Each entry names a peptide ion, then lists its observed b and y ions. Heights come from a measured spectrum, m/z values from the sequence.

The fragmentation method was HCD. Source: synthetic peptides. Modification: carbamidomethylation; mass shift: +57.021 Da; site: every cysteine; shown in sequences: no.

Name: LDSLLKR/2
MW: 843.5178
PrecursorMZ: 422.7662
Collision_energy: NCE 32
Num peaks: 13
175.119 290 y1
229.118 305 b2
265.195 53 y4 2+
303.214 160 y2
308.711 429 y5 2+
316.150 148 b3
366.224 268 y6 2+
416.298 484 y3
429.234 22 b4
529.382 211 y4
542.318 2 b5
616.414 999 y5
731.441 929 y6

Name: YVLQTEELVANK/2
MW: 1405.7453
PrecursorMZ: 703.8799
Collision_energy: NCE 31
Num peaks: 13
147.113 242 y1
261.156 161 y2
263.139 999 b2
332.193 314 y3
376.223 94 b3
431.261 199 y4
544.345 104 y5
572.814 100 y10 2+
673.388 124 y6
802.430 216 y7
903.478 705 y8
1031.537 384 y9
1144.621 598 y10

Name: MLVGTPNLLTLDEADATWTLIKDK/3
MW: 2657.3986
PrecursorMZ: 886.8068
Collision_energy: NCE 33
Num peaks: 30
147.113 66 y1
245.132 999 b2
262.140 109 y2
344.200 188 b3
390.235 302 y3
401.222 76 b4
502.269 87 b5
503.319 169 y4
616.403 131 y5
717.451 196 y6
753.378 103 y13 2+
860.444 103 y15 2+
903.530 152 y7
916.986 50 y16 2+
973.528 45 y17 2+
1004.578 120 y8
1030.549 58 y18 2+
1075.615 161 y9
1079.076 422 y19 2+
1129.599 45 y20 2+
1158.110 105 y21 2+
1190.642 179 y10
1199.140 47 b22 2+
1207.644 99 y22 2+
1261.679 130 y11
1390.721 138 y12
1505.748 246 y13
1618.832 176 y14
1719.880 246 y15
1832.964 54 y16

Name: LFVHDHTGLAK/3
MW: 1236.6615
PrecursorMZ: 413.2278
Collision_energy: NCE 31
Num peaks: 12
147.113 332 y1
218.150 186 y2
261.160 181 b2
388.255 106 y4
439.728 999 y8 2+
454.225 87 b8 2+
489.262 563 y9 2+
562.796 504 y10 2+
626.362 196 y6
741.389 397 y7
878.448 179 y8
907.442 53 b8

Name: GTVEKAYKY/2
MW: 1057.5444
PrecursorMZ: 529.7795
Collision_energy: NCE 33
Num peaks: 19
159.076 758 b2
182.081 999 y1
258.145 332 b3
310.176 820 y2
336.689 67 y5 2+
387.187 260 b4
401.211 92 y6 2+
439.243 193 b8 2+
450.745 826 y7 2+
473.239 316 y3
501.269 309 y8 2+
515.282 145 b5
544.277 439 y4
586.320 755 b6
672.372 689 y5
749.383 602 b7
801.414 889 y6
877.478 117 b8
900.483 530 y7

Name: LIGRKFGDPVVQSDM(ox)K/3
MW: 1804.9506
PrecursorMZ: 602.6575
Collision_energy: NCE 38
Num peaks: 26
147.113 300 y1
227.175 167 b2
284.197 18 b3
294.148 693 y2
358.234 55 b6 2+
386.745 66 b7 2+
409.175 115 y3
440.298 113 b4
444.259 522 b8 2+
460.231 79 y8 2+
492.785 267 b9 2+
496.207 388 y4
568.393 93 b5
591.853 57 b11 2+
624.266 252 y5
655.883 21 b12 2+
715.461 17 b6
723.334 455 y6
756.912 24 b14 2+
772.483 121 b7
822.403 94 y7
887.510 999 b8
919.455 132 y8
984.562 31 b9
1083.631 62 b10
1182.699 16 b11

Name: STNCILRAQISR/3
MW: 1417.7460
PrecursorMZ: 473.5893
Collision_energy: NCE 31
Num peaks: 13
175.119 114 y1
189.087 123 b2
262.151 22 y2
303.130 17 b3
365.720 117 y6 2+
375.235 42 y3
422.262 414 y7 2+
478.804 285 y8 2+
503.294 21 y4
558.819 560 y9 2+
574.331 21 y5
615.840 999 y10 2+
666.364 124 y11 2+

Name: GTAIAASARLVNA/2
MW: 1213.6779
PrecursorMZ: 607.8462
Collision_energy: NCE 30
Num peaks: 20
159.076 33 b2
204.098 160 y2
230.114 157 b3
303.166 18 y3
343.198 108 b4
400.225 48 b9 2+
414.235 66 b5
456.767 24 b10 2+
493.293 30 y10 2+
506.301 401 b11 2+
572.352 80 y5
643.389 149 y6
730.421 376 y7
799.442 68 b9
801.458 621 y8
872.495 999 y9
912.526 85 b10
985.579 108 y10
1011.595 245 b11
1056.616 29 y11

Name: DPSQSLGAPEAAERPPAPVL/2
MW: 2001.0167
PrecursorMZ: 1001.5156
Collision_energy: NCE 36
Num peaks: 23
213.087 117 b2
231.170 9 y2
300.119 126 b3
328.223 64 y3
428.178 109 b4
496.313 11 y5
515.210 153 b5
593.366 301 y6
623.843 21 y12 2+
628.294 64 b6
685.315 85 b7
749.467 119 y7
756.352 99 b8
878.509 65 y8
895.476 8 y18 2+
949.547 100 y9
1020.584 186 y10
1149.626 43 y11
1246.679 999 y12
1317.716 107 y13
1374.738 312 y14
1487.822 47 y15
1574.854 32 y16